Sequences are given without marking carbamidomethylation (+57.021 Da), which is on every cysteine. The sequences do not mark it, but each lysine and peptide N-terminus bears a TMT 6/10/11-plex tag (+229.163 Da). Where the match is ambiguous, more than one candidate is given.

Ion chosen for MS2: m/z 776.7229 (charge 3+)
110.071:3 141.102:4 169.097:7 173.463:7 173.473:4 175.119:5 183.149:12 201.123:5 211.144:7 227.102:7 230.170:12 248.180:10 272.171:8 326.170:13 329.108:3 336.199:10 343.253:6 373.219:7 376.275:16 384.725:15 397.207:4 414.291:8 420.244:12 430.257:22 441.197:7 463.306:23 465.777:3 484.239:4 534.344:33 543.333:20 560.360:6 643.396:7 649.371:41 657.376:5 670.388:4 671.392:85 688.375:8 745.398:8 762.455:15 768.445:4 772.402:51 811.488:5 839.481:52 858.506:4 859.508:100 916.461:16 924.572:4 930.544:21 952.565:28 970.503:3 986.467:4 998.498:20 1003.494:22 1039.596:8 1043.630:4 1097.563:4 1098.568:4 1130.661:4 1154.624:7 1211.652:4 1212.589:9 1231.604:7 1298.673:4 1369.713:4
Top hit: LAENDPEVDLSGNGPAFTPR
Confidence: confident
From protein: Large ribosomal subunit protein uL29m (CTHT_0029680, G0S8F3)
Protein's organism: Chaetomium thermophilum
Assignments: y1 175.119, whole tag 230.170, y2 272.171, int. PEV 326.170, b1 343.253, y3 373.219, b2 414.291, int. DPEV 441.197, b3 543.333, b4 657.376, y6 688.375, y7 745.398, b5 772.402, y9 916.461, a7 970.503, y10-NH3 986.467, b7 998.498, y10 1003.494, b8 1097.563, y11-H2O 1098.568, b9 1212.589, y12 1231.604

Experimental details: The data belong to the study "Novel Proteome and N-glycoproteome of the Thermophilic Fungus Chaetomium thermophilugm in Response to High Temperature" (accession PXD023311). The material is from Thermochaetoides thermophila. Recorded for this sample: strain: CGMCC 3.17990; material: mycelium; medium: CCM medium; time: 3 days growth; temperature: 30, 50 and 55 °C mixed in one TMT set; fraction: 6. The peptides come from proteins digested with trypsin. Mass spectrometer Q Exactive Plus, fragmentation HCD.